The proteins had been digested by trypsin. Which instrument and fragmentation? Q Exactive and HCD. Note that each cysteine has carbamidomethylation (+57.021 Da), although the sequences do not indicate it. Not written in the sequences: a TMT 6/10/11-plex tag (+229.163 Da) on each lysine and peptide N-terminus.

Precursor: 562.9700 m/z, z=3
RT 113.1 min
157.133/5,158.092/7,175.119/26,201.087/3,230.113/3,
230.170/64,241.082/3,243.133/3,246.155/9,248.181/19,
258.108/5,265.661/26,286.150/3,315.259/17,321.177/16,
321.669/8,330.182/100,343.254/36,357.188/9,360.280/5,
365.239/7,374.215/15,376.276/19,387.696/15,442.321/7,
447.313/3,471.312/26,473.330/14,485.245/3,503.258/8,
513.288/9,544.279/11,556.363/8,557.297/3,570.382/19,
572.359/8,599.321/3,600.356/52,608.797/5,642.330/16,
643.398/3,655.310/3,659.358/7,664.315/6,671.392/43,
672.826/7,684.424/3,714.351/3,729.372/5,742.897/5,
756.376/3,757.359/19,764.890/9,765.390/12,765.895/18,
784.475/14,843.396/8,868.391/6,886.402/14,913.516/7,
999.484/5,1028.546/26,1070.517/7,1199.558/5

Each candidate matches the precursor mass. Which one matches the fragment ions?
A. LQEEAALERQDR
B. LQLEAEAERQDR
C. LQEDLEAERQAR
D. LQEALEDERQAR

Answer: D
Matched b and y ion counts: 7 for A, 8 for B, 13 for C and 17 for D.

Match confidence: 99%
Assigned peaks: {"330.182": "y5++", "230.170": "tag ion", "600.356": "b3", "671.392": "b4", "343.254": "b1", "471.312": "b2", "175.119": "y1", "265.661": "y4++", "1028.546": "b7", "757.359": "y6-NH3", "315.259": "a1", "642.330": "y5-NH3", "321.177": "y5-H2O++", "387.696": "y6++", "374.215": "y3", "886.402": "y7-NH3", "784.475": "b5", "544.279": "y9++", "246.155": "y2", "357.188": "y3-NH3", "513.288": "y4-NH3", "572.359": "a3", "321.669": "y5-NH3++", "1070.517": "y9-NH3", "659.358": "y5", "913.516": "b6", "158.092": "y1-NH3", "672.826": "y11++", "664.315": "y11-NH3++", "608.797": "y10++", "999.484": "y8-NH3", "258.108": "internal-QE", "1199.558": "y10-NH3", "230.113": "internal-QE-CO", "756.376": "y6-H2O", "485.245": "internal-ERQA", "643.398": "a4", "557.297": "prec-NH3+++", "286.150": "internal-ER", "201.087": "internal-EA", "243.133": "internal-LE"}